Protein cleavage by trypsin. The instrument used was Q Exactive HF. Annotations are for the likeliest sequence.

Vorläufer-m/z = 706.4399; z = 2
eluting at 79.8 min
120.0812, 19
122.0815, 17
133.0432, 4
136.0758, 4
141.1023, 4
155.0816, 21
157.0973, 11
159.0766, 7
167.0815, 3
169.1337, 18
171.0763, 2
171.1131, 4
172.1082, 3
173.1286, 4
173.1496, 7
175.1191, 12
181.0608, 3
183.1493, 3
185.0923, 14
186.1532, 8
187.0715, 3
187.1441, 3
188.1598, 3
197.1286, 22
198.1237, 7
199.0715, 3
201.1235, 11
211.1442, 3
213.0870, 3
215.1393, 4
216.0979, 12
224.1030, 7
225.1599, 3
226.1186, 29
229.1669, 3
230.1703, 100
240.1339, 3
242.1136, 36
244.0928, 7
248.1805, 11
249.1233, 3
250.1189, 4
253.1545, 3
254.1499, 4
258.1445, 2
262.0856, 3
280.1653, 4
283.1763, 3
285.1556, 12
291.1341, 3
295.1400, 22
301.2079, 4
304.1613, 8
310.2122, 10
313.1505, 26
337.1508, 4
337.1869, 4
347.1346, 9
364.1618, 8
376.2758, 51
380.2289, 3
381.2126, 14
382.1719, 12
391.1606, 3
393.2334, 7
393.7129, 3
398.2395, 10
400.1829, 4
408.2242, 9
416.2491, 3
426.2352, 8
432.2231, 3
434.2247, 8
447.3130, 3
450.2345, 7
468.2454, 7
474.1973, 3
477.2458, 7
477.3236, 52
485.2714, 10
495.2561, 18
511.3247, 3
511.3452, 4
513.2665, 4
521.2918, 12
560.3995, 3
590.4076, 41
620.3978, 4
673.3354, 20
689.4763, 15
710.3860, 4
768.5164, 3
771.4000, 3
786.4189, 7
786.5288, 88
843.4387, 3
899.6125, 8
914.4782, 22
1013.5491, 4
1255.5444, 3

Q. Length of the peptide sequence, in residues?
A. It contains 12 residues.

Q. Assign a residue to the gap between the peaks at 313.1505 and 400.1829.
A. Observed difference: 87.0324. Matching residue: serine (S). Residue mass: 87.0320.

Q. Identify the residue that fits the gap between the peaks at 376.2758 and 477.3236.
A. The difference is 101.0478, which corresponds to threonine (T), residue mass 101.0477.

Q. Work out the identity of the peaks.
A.
376.2758	y1 +K[TMT6plex]
477.3236	y2 +T
590.4076	y3 +L
689.4763	y4 +V
786.5288	y5 +P
899.6125	y6 +L
185.0923	b2 +SP
242.1136	b3 +G
313.1505	b4 +A
400.1829	b5 +S
513.2665	b6 +L
768.5164	y5-H2O
167.0815	b2-H2O
224.1030	b3-H2O
295.1400	b4-H2O
382.1719	b5-H2O
495.2561	b6-H2O
157.0973	a2
285.1556	a4
485.2714	a6
216.0979	internal GAS
226.1186	internal PGA
310.2122	internal LPV
426.2352	internal PGASL
230.1703	whole tag

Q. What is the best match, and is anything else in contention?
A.
1) SPGASLLPVLTK[TMT6plex] (confident)

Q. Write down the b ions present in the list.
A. b2, b3, b4, b5 and b6.

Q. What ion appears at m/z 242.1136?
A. The identity of the m/z 242.1136 peak is b3: the first 3 residues (SPG), charge 1+.

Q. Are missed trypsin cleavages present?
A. No, none.

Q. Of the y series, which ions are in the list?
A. y1, y2, y3, y4, y5 and y6.